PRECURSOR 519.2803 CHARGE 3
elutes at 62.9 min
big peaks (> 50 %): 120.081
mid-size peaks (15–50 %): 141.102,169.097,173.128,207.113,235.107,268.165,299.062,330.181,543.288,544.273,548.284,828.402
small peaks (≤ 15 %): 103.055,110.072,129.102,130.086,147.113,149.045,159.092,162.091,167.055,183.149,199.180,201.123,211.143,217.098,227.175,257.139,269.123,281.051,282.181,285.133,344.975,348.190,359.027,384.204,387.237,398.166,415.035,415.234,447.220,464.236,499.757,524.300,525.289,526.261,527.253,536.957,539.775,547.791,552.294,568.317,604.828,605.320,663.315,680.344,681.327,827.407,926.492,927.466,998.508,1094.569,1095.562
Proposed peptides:
* FSILPAVFHPGNQ[+0.9840]K, 75%
* FSILPAVFHPGN[+0.9840]QK, 20%
Neutral mass: 1554.819 Da
Peak identities (best match): 110.072: immonium H, 120.081: immonium F, 129.102: y1-18, 130.086: y1-17, 141.102: internal-PA-28, 147.113: y1, 169.097: internal-PA, 173.128: internal-SI-28, 183.149: internal-LP-28, 199.180: internal-IL-28, 201.123: internal-SI, 207.113: a2, 211.143: internal-LP, 217.098: b2-18, 227.175: internal-IL, 235.107: b2, 257.139: internal-FH-28, 268.165: internal-PAV, 269.123: internal-PGN, 282.181: internal-LPA, 285.133: internal-FH, 330.181: b3-18, 348.190: b3, 384.204: internal-VFH, 398.166: internal-PGNQ[+0.9840], 415.234: internal-PAVF, 447.220: y4, 464.236: y8^2, 499.757: y9^2, 527.253: y5-17, 539.775: y10-17^2, 544.273: y5, 548.284: y10^2, 552.294: internal-PAVFH, 604.828: y11^2, 681.327: y6, 828.402: y7, 927.466: y8, 998.508: y9, 1095.562: y10

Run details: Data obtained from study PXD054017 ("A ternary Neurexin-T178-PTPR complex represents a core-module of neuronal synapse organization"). Organisms in this study: Mus musculus and Rattus norvegicus. The protein sample was treated with trypsin for digestion.